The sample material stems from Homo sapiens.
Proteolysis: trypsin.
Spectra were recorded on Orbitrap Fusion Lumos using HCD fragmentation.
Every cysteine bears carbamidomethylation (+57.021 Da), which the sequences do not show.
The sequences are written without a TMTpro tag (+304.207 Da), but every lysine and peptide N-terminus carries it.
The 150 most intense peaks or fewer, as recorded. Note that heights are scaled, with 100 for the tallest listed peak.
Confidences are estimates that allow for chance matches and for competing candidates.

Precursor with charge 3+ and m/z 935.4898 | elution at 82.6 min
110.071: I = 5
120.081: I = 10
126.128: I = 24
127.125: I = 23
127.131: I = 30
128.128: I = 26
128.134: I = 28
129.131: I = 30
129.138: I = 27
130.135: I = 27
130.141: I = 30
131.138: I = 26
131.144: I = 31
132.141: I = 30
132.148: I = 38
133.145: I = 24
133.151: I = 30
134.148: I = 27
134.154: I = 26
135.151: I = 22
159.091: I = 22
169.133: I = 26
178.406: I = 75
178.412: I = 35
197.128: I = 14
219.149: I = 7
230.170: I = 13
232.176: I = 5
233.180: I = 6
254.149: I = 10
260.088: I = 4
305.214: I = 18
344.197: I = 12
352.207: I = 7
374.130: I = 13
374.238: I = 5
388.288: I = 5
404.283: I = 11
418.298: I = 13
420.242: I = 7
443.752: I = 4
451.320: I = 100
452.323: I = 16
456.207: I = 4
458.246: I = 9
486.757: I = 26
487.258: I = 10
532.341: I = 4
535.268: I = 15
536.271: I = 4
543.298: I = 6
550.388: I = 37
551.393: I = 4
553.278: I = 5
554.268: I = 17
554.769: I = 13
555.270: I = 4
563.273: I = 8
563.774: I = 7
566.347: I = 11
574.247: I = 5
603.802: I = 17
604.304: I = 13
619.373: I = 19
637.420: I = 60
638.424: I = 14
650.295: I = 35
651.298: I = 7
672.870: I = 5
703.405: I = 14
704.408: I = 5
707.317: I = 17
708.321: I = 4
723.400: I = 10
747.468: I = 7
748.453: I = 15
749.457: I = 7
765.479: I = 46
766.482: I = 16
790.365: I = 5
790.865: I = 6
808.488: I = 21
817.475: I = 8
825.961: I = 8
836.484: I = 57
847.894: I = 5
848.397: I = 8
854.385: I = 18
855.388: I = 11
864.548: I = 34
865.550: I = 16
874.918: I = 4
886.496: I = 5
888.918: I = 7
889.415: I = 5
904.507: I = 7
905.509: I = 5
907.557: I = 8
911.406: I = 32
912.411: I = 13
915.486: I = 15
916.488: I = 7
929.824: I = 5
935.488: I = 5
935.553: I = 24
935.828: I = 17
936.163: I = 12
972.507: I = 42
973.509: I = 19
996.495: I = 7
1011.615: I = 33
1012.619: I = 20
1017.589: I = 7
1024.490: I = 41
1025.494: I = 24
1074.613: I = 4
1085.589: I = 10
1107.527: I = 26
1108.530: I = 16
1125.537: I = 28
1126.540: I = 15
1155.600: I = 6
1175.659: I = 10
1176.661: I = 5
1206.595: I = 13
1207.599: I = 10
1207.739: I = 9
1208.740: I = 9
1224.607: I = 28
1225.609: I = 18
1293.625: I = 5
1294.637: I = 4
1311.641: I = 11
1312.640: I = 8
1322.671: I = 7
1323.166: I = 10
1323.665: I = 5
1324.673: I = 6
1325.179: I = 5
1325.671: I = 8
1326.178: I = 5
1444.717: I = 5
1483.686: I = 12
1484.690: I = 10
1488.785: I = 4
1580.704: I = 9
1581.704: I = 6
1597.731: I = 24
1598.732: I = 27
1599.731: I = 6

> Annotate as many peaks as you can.
451.32 is y1 +K; 550.39 is y2 +V; 637.42 is y3 +S; 765.48 is y4 +Q; 864.55 is y5 +V; 1011.62 is y6 +F; 1207.74 is y8 +PV; 420.24 is b1 +D; 535.27 is b2 +D; 650.30 is b3 +N(deam); 707.32 is b4 +G; 854.39 is b5 +F; 911.41 is b6 +G; 1024.49 is b7 +L; 1125.54 is b8 +T; 1224.61 is b9 +V; 1311.64 is b10 +S; 1483.69 is b12 +GD; 1597.73 is b13 +N; 747.47 is y4-H2O; 748.45 is y4-NH3; 374.24 is y4-H2O²⁺; 1107.53 is b8-H2O; 1206.60 is b9-H2O; 1293.63 is b10-H2O; 1580.70 is b13-NH3; 996.50 is a7; 929.82 is parent-NH3³⁺; 935.49 is parent³⁺; 169.13 is int(PV-CO); 197.13 is int(PV); 260.09 is int(SGD); 344.20 is int(PVF); 374.13 is int(SGDN); 120.08 is imm. F; 305.21 is tag ion; 126.13 is reporter ion; 127.13 is reporter ion; 127.13 is reporter ion; 128.13 is reporter ion; 128.13 is reporter ion; 129.13 is reporter ion; 129.14 is reporter ion; 130.14 is reporter ion; 130.14 is reporter ion; 131.14 is reporter ion; 131.14 is reporter ion; 132.14 is reporter ion; 132.15 is reporter ion; 133.15 is reporter ion; 133.15 is reporter ion; 134.15 is reporter ion; 134.15 is reporter ion; 135.15 is reporter ion; 452.32 is y1+i; 536.27 is b2+i; 551.39 is y2+i; 638.42 is y3+i; 651.30 is b3+i; 708.32 is b4+i; 749.46 is y4-NH3+i; 766.48 is y4+i; 855.39 is b5+i; 865.55 is y5+i; 912.41 is b6+i; 1012.62 is y6+i; 1025.49 is b7+i; 1108.53 is b8-H2O+i; 1126.54 is b8+i; 1207.60 is b9-H2O+i; 1208.74 is y8+i; 1225.61 is b9+i; 1294.64 is b10-H2O+i; 1312.64 is b10+i; 1484.69 is b12+i; 1581.70 is b13-NH3+i; 1598.73 is b13+i; 1599.73 is b13+2i

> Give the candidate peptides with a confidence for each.
DDN(deam)GFGLTVSGDNPVFVQSVK - 0.99

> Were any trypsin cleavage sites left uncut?
Count: 0.

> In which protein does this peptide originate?
Rho guanine nucleotide exchange factor 12 (ARHGEF12, Q9NZN5), residues 78 to 98.

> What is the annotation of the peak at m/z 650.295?
The ion b3 gives the peak at m/z 650.295; it corresponds to the first 3 residues (DDN), charge 1+.